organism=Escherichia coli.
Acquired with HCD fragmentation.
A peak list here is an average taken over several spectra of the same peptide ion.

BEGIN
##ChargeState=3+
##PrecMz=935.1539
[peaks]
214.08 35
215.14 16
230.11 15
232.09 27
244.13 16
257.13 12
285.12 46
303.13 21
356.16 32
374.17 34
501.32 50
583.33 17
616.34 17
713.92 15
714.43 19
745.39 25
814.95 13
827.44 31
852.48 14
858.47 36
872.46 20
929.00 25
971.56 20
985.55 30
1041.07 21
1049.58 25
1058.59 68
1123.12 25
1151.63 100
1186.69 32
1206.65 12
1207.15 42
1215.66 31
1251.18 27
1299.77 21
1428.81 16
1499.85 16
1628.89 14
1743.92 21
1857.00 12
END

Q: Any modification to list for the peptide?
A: None to report.

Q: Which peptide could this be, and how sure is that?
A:
1. SGSAAQGFQLLDEAELKSLLEDGGVIR (secure)

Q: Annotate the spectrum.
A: y21++ (1151.63); y10 (1058.59); y5 (501.32); b4-H2O (285.12); y22-NH3++ (1207.15); y8 (858.47); b3-H2O (214.08); b5 (374.17); y11 (1186.69); b5-H2O (356.16); y22++ (1215.66); y18++ (985.55); y23++ (1251.18); b3 (232.09); y17++ (929.00); y7 (745.39); y19++ (1049.58); y20++ (1123.12); y19-NH3++ (1041.07); b4 (303.13); y12 (1299.77); y16 (1743.92); y16++ (872.46); y9 (971.56); y6 (616.34); y13 (1428.81); y14 (1499.85); SAA internal (230.11); y15 (1628.89); y15++ (814.95); AQG internal (257.13); y17 (1857.00); y22-H2O++ (1206.65)

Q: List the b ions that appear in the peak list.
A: b3, b4 and b5.